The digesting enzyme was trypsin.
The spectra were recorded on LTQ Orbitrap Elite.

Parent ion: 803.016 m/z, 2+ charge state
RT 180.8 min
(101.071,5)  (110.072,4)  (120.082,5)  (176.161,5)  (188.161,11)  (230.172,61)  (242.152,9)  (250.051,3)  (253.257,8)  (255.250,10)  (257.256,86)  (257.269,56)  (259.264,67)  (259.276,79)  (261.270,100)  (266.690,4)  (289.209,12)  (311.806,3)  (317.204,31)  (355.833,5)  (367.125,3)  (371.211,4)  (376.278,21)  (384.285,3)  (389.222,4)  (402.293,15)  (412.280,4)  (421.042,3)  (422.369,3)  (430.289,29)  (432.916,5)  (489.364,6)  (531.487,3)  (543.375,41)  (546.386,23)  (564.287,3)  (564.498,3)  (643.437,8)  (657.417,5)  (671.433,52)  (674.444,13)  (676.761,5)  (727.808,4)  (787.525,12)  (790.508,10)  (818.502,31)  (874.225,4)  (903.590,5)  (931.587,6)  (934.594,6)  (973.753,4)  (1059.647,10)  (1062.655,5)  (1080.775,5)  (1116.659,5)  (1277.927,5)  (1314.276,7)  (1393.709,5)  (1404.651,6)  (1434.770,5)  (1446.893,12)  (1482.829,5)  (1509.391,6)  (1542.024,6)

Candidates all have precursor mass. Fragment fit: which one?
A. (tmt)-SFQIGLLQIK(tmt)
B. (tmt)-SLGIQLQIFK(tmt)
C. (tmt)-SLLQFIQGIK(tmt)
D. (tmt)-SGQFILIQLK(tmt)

C, that is, (tmt)-SLLQFIQGIK(tmt). b and y ions that find a matching peak: 4 for A, 3 for B, 15 for C and 4 for D.

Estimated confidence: 99%
Fragment matches: 101.071 imm Q, 120.082 imm F, 230.172 tag ion, 289.209 a1, 317.204 b1, 376.278 y1, 389.222 internal-LQF, 402.293 a2, 412.280 b2-H2O, 430.289 b2, 489.364 y2, 543.375 b3, 546.386 y3, 643.437 a4, 657.417 y4-NH3, 671.433 b4, 674.444 y4, 787.525 y5, 790.508 a5, 818.502 b5, 903.590 a6, 931.587 b6, 934.594 y6, 1059.647 b7, 1062.655 y7, 1116.659 b8